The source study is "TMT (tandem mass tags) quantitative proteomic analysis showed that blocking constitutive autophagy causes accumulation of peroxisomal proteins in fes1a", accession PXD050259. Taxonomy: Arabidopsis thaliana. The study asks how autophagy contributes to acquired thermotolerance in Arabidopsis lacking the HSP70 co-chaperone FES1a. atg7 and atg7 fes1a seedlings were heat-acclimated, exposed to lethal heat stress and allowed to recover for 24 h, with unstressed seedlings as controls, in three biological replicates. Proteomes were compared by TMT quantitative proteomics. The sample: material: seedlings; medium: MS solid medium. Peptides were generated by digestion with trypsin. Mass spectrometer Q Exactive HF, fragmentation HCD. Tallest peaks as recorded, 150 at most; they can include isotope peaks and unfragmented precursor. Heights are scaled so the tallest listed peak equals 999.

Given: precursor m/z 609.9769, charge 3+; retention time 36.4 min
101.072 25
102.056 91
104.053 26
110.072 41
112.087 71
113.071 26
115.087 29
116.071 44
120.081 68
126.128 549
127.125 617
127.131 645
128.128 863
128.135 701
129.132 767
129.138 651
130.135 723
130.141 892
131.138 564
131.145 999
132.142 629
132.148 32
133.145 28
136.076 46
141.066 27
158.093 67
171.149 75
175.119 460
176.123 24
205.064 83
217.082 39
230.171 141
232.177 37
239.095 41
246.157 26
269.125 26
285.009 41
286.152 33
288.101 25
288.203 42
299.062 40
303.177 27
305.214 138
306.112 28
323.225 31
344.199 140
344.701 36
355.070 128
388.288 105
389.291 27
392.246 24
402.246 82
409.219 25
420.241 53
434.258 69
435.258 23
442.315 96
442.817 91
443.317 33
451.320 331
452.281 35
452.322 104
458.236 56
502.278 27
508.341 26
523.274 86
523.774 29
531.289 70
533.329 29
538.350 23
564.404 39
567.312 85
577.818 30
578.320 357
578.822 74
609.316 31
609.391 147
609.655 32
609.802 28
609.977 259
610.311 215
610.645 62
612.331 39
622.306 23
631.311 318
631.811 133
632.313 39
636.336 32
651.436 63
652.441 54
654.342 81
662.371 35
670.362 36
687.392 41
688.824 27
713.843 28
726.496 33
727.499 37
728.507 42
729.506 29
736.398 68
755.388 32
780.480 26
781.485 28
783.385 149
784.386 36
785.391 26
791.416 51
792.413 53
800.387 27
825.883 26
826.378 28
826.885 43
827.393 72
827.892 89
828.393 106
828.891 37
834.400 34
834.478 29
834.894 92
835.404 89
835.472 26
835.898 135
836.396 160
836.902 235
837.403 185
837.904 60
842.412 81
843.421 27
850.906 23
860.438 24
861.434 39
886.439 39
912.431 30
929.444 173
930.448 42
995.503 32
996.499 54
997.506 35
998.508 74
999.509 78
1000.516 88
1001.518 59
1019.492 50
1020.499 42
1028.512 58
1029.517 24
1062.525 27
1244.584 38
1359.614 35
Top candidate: [+304.2071]-FDSEVSGDREVQR 99%
Modified residues: a TMTpro tag on the N-terminus; Formula: C70[13C]7H123N21[15N]2O28; Monoisotopic mass: 1826.9083 Da; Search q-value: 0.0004; Neutral mass: 1826.909 Da; Residues the ladder does not order: V5-D8
Annotation: imm(Q) 101.072, imm(E) 102.056, imm(R-NH3) 112.087, imm(F) 120.081, tag reporter 126.128, tag reporter 127.125, tag reporter 127.131, tag reporter 128.128, tag reporter 128.135, tag reporter 129.132, tag reporter 129.138, tag reporter 130.135, tag reporter 130.141, tag reporter 131.138, tag reporter 131.145, tag reporter 132.142, tag reporter 132.148, tag reporter 133.145, y1-NH3 158.093, y1 175.119, y1 M+1 176.123, y2-NH3 286.152, y2 303.177, cleaved tag 305.214, y5(2+) 344.199, y5(2+) M+1 344.701, y3 402.246, b1 452.281, y9(2+) 523.274, y9(2+) M+1 523.774, y4 531.289, b2 567.312, precursor(3+) 609.977, precursor(3+) M+1 610.311, precursor(3+) M+2 610.645, y11-H2O(2+) 622.306, y11(2+) 631.311, y11(2+) M+1 631.811, y11(2+) M+2 632.313, b3-H2O 636.336, b3 654.342, y5-NH3 670.362, y5 687.392, y12(2+) 688.824, b10(2+) 713.843, a4 755.388, b4 783.385, b4 M+1 784.386, b4 M+2 785.391, y7-NH3 842.412, y7-NH3 M+1 843.421, y8-NH3 929.444, y8-NH3 M+1 930.448, y9-NH3 1028.512, y9-NH3 M+1 1029.517, y11-NH3 1244.584, y12-NH3 1359.614